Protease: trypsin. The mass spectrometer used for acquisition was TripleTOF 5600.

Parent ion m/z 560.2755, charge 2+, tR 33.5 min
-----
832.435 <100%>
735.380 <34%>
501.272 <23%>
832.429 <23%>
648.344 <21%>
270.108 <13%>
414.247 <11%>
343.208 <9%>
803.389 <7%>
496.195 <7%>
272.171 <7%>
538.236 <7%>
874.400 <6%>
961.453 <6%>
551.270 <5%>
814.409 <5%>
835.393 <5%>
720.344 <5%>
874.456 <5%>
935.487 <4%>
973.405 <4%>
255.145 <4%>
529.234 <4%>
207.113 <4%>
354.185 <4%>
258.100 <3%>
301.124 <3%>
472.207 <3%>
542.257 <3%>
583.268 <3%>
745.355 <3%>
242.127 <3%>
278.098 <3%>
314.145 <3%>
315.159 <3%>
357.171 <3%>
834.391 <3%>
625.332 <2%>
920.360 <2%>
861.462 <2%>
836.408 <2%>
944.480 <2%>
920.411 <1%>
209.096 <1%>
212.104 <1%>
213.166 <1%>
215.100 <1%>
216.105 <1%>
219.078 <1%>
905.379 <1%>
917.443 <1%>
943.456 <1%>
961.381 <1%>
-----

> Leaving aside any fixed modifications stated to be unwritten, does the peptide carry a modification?
None.

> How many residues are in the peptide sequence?
A total of 11 residues.

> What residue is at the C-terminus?
Arginine, symbol R.

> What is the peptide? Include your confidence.
GTEPSFSAAPR (firm, 99%)

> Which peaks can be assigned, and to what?
* 272.171 = y2
* 343.208 = y3
* 414.247 = y4
* 501.272 = y5
* 648.344 = y6
* 735.380 = y7
* 832.429 = y8
* 472.207 = b5
* 255.145 = y2-NH3
* 814.409 = y8-H2O
* 943.456 = y9-H2O
* 270.108 = b3-H2O
* 551.270 = prec-H2O^2+

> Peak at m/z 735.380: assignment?
The peak at m/z 735.380 is assigned to y7, which represents the last 7 residues (SFSAAPR), charge 1+.